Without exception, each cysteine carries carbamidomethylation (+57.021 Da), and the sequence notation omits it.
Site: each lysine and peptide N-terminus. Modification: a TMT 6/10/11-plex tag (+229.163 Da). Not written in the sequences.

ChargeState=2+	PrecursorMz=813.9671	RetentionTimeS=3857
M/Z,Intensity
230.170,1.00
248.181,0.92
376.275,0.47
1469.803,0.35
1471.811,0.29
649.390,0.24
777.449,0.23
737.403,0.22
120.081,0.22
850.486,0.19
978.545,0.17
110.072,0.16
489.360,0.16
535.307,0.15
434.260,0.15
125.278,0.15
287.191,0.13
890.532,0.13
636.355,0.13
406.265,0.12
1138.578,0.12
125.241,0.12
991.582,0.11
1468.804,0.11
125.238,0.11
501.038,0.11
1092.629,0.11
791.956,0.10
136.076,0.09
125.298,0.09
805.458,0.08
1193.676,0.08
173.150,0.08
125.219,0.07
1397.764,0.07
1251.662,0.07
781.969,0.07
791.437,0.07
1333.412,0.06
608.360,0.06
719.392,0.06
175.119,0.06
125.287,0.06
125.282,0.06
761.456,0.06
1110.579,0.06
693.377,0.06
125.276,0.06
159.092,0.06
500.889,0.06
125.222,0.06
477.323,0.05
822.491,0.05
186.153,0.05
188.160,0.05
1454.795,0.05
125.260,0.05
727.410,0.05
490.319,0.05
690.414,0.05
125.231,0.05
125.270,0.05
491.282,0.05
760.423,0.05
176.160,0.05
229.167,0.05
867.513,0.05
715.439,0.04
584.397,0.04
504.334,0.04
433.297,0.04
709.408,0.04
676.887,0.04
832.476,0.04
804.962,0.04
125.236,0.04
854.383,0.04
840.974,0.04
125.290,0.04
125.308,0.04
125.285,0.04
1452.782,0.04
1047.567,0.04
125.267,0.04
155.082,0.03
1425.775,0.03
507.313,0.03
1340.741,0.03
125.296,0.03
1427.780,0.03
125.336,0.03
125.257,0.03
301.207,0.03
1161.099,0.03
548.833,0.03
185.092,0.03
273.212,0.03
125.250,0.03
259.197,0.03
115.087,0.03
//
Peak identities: tag ion 230.170; y1 376.275; y3 649.390; y4 777.449; b5 737.403; Imm-F 120.081; b6 850.486; b7 978.545; y2 489.360; b3 535.307; b2 434.260; b1 287.191; y5 890.532; b4 636.355; a2 406.265; b8 1138.578; y6 991.582; y7 1092.629; prec-17(2+) 805.458; y8 1193.676; b9 1251.662; a4 608.360; b5-18 719.392; a8 1110.579; a6 822.491; y4-17 760.423; a5 709.408; b6-18 832.476; prec-18(2+) 804.962; a3 507.313; y9 1340.741; a1 259.197
Best match: GFTTTLQCLK
P(correct): 0.99
Modified residues: only the fixed ones; Molecular formula: C67[13C]8H125N15[15N]2O20S; Calculated mass: 1625.9217 Da; Explained intensity: 48%; Bonds covered: 9 of 9; Order not shown by the fragments: none

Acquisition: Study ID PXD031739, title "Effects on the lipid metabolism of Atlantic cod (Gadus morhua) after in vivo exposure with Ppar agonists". The sample comes from Gadus morhua. Sample details: material: liver. Digestion of the proteins employed trypsin. Instrument: Q Exactive (fragmentation by HCD).